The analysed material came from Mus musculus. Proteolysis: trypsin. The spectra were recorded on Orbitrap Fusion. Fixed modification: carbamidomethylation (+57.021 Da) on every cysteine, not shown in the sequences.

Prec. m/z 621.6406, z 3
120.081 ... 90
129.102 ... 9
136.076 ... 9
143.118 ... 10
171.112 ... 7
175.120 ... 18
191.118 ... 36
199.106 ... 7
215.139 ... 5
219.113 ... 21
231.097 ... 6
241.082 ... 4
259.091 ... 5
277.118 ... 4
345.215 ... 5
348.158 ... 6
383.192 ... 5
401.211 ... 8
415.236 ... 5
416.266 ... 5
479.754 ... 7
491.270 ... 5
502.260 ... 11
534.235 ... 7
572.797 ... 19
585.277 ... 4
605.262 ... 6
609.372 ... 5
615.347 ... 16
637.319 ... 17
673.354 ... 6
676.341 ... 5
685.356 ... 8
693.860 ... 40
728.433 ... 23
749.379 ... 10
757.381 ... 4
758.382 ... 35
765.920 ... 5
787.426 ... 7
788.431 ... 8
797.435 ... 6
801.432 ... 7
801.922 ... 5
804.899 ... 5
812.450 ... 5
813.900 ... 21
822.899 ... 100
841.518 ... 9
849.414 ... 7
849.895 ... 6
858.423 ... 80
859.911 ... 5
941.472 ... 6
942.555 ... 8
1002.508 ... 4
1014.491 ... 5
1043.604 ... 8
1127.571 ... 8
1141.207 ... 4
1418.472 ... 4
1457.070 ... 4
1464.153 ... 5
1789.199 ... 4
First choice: FAEELEWERQEIQR 99%
Modified residues: none
Elemental formula: C82H123N23O27
Error: +2.2 ppm
Bond coverage: 10 of 13
Source protein: Protein piccolo (Pclo, Q9QYX7)
Location: 3160-3173
Order not fixed by the main ion series: R9-E11, I12-Q13
Assigned peaks:
  120.081 Imm-F
  175.120 y1+
  191.118 a2+
  219.113 b2+
  231.097 internal-EE-CO
  241.082 internal-EE-H2O
  259.091 internal-EE
  348.158 b3+
  415.236 y6++
  416.266 y3+
  479.754 y7++
  572.797 y8++
  637.319 y9++
  693.860 y10++
  749.379 y11-H2O++
  758.382 y11++
  813.900 y12-H2O++
  822.899 y12++
  849.414 y13-H2O++
  858.423 y13++
  1127.571 y8-NH3+